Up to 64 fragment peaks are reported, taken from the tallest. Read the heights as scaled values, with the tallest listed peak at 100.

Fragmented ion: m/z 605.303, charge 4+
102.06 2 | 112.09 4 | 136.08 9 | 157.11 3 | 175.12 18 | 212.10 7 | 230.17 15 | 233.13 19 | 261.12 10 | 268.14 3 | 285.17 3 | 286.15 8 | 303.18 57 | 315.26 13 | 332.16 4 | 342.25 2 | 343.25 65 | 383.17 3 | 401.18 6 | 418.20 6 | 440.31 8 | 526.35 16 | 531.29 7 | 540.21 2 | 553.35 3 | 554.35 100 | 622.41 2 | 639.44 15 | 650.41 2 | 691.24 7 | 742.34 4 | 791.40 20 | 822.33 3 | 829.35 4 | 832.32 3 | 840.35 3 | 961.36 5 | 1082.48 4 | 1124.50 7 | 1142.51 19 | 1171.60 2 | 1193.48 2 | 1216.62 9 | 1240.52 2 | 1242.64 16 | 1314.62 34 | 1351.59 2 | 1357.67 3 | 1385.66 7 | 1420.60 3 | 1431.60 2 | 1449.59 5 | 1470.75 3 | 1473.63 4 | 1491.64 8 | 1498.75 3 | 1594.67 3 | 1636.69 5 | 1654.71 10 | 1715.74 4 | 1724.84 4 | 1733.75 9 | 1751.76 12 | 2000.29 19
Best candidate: [TMT6plex]-LPNLPYAYDALEPYIDQR with a calcium ion in place of two protons (+37.947 Da) (unlocalised) (strong, 90%)
Protein match: Superoxide dismutase [Mn/Fe] 2 (sodM, P66830); Organism: Staphylococcus aureus
Marked peaks: 102.06 -> E immonium, 112.09 -> R-NH3 immonium, 136.08 -> Y immonium, 157.11 -> y_1-H2O, 175.12 -> y_1, 212.10 -> internal-PN, 230.17 -> whole tag, 233.13 -> internal-PY-CO, 261.12 -> internal-PY, 285.17 -> y_2-H2O, 286.15 -> y_2-NH3, 303.18 -> y_2, 315.26 -> a_1, 332.16 -> internal-PYA, 343.25 -> b_1, 401.18 -> y_3-NH3, 418.20 -> y_3, 440.31 -> b_2, 526.35 -> a_3, 531.29 -> y_4, 554.35 -> b_3, 650.41 -> b_4-NH3, 791.40 -> y_6, 1240.52 -> y_10-NH3, 1314.62 -> b_9, 1357.67 -> a_10, 1385.66 -> b_10, 1420.60 -> y_11, 1470.75 -> a_11, 1473.63 -> y_12-H2O, 1491.64 -> y_12, 1498.75 -> b_11, 1636.69 -> y_13-H2O, 1654.71 -> y_13, 1724.84 -> b_13, 1733.75 -> y_14-H2O, 1751.76 -> y_14

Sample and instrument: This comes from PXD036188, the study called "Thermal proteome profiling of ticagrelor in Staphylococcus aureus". The sample originates from Staphylococcus aureus. Recorded for this sample: tmt mix: ticagrelor doses and temperatures (2D thermal proteome profiling). Enzyme: trypsin. Analysis was carried out on Q Exactive.